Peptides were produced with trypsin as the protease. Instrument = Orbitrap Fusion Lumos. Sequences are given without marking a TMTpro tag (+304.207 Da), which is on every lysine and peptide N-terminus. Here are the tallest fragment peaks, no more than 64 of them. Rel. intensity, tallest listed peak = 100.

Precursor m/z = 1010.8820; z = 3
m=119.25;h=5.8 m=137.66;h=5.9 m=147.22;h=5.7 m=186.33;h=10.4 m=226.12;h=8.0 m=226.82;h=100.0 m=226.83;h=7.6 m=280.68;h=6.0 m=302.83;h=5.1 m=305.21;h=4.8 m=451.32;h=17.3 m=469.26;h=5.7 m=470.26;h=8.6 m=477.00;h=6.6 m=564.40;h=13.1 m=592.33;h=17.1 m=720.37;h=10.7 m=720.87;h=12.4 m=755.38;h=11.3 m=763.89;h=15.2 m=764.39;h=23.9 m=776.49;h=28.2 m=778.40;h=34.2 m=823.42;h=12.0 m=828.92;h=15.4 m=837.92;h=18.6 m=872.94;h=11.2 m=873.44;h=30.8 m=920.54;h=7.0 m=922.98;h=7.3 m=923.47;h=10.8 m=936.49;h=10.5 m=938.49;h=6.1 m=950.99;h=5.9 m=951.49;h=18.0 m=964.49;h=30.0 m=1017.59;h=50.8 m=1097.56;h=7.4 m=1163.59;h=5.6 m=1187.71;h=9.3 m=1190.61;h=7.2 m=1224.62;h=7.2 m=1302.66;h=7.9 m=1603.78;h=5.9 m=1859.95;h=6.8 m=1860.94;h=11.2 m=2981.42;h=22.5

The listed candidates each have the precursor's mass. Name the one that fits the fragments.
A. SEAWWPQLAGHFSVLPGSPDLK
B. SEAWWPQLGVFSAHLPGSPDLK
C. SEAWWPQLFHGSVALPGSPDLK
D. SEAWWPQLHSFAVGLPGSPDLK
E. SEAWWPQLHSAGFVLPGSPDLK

(D)
Matched b and y ions stand at 10 for A, 10 for B, 10 for C, 14 for D and 12 for E.

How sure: 0.99
Fragment assignments:
m/z 451.32: y1+
m/z 564.40: y2+
m/z 776.49: y4+
m/z 920.54: y6+
m/z 1017.59: y7+
m/z 1187.71: y9+
m/z 592.33: b3+
m/z 778.40: b4+
m/z 964.49: b5+
m/z 1302.66: b8+
m/z 720.37: b9++
m/z 763.89: b10++
m/z 872.94: b12++
m/z 950.99: b14++
m/z 755.38: b10-NH3++
m/z 828.92: b11-NH3++
m/z 936.49: a5+
m/z 226.12: internal-PQ
m/z 305.21: tag ion
m/z 720.87: b9++ isotope
m/z 764.39: b10++ isotope